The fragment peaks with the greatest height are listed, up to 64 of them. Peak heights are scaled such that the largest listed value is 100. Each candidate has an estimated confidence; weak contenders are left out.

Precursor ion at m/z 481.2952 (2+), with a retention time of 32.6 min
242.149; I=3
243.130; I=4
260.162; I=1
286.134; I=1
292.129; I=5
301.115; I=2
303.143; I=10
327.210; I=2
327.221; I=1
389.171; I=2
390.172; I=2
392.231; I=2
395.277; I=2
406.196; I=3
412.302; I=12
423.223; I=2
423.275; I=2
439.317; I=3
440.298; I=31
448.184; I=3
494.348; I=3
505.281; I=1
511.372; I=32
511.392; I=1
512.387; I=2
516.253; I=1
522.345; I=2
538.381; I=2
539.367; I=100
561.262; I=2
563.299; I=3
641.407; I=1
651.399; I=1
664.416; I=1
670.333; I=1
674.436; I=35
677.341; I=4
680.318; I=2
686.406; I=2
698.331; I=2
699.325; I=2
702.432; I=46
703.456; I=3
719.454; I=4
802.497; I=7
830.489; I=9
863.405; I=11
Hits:
- RGLIVYQL [very high, 99%]
Modifications: none | Mass error: +0.2 ppm | Share of listed intensity explained: 80% | Neutral mass: 960.576 Da | Stretches of unproven order: R1-L3
Fragment annotation: y2-H2O 242.15; y2-NH3 243.13; y2 260.16; int. YQ 292.13; b3 327.21; y3-NH3 406.20; a4 412.30; y3 423.22; b4-NH3 423.28; b4 440.30; a5 511.37; b5-NH3 522.35; b5 539.37; a6 674.44; b6 702.43; a7 802.50; b7 830.49

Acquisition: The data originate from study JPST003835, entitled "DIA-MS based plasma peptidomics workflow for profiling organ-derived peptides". Sample from Mus musculus. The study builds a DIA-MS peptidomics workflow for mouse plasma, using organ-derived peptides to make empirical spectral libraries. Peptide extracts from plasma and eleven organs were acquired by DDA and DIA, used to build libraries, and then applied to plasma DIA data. Sample conditions: material: plasma; extract: endogenous peptide extract. The peptides were not produced by a protease digestion step. The instrument used was timsTOF HT.